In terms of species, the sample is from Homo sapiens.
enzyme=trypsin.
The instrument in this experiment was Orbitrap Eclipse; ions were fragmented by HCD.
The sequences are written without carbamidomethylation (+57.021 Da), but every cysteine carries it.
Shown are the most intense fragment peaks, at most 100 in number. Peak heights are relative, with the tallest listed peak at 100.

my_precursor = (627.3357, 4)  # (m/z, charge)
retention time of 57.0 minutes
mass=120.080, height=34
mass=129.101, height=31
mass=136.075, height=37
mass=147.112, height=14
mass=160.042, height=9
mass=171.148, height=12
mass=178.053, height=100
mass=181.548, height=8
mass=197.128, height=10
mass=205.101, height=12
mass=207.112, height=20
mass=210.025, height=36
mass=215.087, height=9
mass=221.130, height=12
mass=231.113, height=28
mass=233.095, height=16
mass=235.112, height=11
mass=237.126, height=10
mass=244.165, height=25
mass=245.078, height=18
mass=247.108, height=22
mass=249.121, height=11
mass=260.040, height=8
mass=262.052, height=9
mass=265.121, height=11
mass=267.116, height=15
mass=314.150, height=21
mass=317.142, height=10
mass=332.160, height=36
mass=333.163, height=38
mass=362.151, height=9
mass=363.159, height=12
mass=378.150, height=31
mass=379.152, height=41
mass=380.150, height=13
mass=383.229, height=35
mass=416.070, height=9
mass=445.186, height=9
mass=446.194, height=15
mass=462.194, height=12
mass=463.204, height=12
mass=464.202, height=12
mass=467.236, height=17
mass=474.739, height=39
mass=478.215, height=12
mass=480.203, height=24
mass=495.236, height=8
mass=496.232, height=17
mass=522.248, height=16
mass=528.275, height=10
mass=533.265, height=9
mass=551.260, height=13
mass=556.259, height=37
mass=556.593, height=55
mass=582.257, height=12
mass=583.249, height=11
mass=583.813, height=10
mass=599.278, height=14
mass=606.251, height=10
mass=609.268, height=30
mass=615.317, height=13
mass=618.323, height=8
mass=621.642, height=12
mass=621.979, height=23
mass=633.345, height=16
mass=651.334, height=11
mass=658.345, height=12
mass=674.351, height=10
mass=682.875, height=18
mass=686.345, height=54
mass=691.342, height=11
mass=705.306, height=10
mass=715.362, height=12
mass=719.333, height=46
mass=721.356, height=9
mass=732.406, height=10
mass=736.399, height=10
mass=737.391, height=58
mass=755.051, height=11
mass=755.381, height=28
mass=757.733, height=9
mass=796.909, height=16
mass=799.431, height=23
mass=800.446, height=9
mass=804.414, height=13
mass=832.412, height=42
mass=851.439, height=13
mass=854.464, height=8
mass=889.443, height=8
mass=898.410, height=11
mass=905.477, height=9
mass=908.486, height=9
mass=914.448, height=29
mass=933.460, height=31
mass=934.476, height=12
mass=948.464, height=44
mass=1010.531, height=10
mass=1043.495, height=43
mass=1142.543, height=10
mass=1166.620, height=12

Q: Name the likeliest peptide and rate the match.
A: RIEESAIDEVVVTNTIPHEVQK (prob. 0.98)

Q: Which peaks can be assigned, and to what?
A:
y(6): 737.391
b(6): 686.345
b(9): 1043.495
y(1)-H2O: 129.101
b(8): 914.448
b(7): 799.431
y(12)²⁺: 682.875
y(11)²⁺: 633.345
b(9)²⁺: 522.248
y(1): 147.112
b(5): 615.317
y(10): 1166.620
a(6): 658.345
y(10)²⁺: 583.813
y(13)²⁺: 732.406
b(4): 528.275
y(15)²⁺: 854.464